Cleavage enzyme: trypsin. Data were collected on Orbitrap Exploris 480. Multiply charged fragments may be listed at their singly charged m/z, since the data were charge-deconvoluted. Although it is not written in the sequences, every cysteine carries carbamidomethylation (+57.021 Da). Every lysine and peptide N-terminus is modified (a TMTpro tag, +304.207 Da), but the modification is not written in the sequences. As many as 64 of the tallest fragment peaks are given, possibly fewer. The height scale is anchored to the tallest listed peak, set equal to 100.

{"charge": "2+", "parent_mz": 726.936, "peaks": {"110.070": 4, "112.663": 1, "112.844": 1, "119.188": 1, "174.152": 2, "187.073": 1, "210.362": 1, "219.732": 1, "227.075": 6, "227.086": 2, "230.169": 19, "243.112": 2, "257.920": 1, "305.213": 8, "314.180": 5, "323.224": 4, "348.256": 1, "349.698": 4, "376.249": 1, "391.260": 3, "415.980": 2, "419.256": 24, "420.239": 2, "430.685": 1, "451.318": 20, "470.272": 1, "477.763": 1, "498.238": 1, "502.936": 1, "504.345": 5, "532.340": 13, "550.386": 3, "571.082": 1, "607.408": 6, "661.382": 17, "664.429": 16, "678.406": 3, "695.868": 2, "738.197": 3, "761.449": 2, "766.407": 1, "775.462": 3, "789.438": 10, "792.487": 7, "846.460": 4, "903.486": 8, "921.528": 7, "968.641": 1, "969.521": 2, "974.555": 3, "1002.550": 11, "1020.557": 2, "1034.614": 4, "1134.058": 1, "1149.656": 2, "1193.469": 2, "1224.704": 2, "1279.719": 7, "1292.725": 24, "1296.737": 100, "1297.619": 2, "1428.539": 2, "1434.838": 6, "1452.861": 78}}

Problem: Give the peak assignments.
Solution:
451.318  y1
550.386  y2
607.408  y3
664.429  y4
792.487  y5
921.528  y6
1034.614  y7
419.256  b1
532.340  b2
661.382  b3
789.438  b4
846.460  b5
903.486  b6
1002.550  b7
775.462  y5-NH3
391.260  a1
504.345  a2
761.449  a4
974.555  a7
1452.861  precursor
305.213  intact tag

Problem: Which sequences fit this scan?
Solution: NIEQGGVK (0.99)